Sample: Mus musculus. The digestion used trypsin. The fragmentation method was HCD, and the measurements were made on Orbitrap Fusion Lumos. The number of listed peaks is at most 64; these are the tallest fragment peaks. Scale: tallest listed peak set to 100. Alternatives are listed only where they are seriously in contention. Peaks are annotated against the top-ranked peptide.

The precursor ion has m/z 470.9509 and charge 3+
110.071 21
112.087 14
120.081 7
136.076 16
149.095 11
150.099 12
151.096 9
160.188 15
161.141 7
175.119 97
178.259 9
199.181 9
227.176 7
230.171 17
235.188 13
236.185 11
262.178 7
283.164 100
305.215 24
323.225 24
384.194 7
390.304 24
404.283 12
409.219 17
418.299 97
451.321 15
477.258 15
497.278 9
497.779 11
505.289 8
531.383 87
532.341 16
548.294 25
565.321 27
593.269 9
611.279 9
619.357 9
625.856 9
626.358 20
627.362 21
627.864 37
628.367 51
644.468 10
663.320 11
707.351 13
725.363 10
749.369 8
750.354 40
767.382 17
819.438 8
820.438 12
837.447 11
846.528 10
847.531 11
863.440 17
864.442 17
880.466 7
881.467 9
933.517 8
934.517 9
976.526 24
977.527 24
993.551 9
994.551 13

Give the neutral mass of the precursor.
It comes to 1409.831 Da, via (m/z − 1.00728) × 3.

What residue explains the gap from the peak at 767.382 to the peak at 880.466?
Between the peaks lies a gap of 113.084, matching leucine or isoleucine (L/I), for which the residue mass is 113.084.

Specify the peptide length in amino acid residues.
Length: 9 residues.

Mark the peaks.
175.119 [y1], 565.321 [y4], 283.164 [y4^2+], 767.382 [y6], 384.194 [y6^2+], 880.466 [y7], 993.551 [y8], 497.278 [y8^2+], 418.299 [b1], 531.383 [b2], 644.468 [b3], 846.528 [b5], 477.258 [y3-NH3], 548.294 [y4-NH3], 663.320 [y5-NH3], 749.369 [y6-H2O], 750.354 [y6-NH3], 863.440 [y7-NH3], 976.526 [y8-NH3], 390.304 [a1], 199.181 [internal LI-CO], 227.176 [internal LI], 112.087 [R-NH3 immonium], 136.076 [Y immonium], 305.215 [cleaved tag], 497.779 [y8^2+ 13C], 864.442 [y7-NH3 13C], 977.527 [y8-NH3 13C]

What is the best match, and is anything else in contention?
* [TMTpro]-ILISDAYRR	0.99

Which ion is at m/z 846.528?
m/z: 846.528 | Ion: b5 | Description: the first 5 residues (ILISD), charge 1+

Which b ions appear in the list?
b1, b2, b3 and b5.

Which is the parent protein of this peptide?
Mitochondrial inner membrane m-AAA protease component AFG3L2 (Afg3l2, Q8JZQ2), residues 702 to 710.

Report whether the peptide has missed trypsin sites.
Uncut after R8; total 1.